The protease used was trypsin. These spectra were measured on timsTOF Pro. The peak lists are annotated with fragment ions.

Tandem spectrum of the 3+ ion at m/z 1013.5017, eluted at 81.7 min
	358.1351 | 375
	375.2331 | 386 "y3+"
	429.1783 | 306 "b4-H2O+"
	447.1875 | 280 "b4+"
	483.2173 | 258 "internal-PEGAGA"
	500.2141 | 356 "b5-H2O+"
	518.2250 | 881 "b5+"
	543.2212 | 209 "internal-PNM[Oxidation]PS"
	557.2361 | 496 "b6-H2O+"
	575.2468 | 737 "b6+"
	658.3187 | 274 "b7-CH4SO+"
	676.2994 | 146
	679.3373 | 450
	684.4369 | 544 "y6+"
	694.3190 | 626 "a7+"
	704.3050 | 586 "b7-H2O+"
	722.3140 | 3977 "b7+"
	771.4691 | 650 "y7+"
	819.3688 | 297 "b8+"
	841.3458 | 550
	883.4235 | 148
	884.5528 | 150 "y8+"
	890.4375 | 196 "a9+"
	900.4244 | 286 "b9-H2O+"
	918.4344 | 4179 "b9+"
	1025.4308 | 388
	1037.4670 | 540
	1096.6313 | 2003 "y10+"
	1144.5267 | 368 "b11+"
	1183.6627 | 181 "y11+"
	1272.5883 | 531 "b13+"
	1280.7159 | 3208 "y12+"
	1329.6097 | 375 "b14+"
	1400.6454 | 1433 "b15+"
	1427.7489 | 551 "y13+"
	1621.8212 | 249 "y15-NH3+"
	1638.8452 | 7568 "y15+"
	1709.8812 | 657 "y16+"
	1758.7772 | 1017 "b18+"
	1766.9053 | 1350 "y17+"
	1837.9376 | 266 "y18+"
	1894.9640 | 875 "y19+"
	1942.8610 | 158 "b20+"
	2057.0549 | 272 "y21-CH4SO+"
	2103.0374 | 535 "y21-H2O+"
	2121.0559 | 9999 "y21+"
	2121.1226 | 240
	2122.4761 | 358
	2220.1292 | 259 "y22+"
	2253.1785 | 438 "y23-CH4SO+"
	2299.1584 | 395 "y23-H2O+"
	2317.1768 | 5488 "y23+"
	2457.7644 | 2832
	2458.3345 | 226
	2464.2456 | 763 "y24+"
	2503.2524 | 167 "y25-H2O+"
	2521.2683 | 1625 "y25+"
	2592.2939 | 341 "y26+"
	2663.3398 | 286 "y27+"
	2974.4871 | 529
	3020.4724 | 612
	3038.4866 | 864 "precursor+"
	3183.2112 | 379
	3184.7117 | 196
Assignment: EVM[Oxidation]AAGFPVPEGAGAPNM[Oxidation]PSPDISPLVTVR
Probability correct: 99%
Formula: C133H212N34O43S2; Monoisotopic mass: 3037.4889 Da; Mass error: -1.8 ppm; Intensity explained: 88%; Bond coverage: 20 of 29; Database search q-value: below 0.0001; Order taken from the database: E1-M3, P10-E11, P16-N17, P21-D22, P25-V27, T28-R30